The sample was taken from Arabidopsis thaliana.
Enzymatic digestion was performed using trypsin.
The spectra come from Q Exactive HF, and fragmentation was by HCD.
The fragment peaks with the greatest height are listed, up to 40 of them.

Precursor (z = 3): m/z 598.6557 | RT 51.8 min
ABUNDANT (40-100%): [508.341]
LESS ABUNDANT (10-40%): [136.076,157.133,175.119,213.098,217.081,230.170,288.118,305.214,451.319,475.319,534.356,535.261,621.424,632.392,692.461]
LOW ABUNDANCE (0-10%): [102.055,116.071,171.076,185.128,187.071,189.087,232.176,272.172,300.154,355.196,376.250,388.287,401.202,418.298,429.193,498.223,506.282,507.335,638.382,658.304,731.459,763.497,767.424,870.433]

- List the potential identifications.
  TDALDAAGNTTAAIGK(+304.21)
P(correct): 0.99

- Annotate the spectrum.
  157.133,internal AL-CO
185.128,internal AL
187.071,internal DA
189.087,a2
217.081,b2
288.118,b3
300.154,internal DAL
305.214,whole tag
401.202,b4
451.319,y1
498.223,b5-H2O
508.341,y2
621.424,y3
658.304,b7
692.461,y4
763.497,y5

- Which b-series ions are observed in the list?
  b2, b3, b4 and b7.

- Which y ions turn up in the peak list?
  y1, y2, y3, y4 and y5.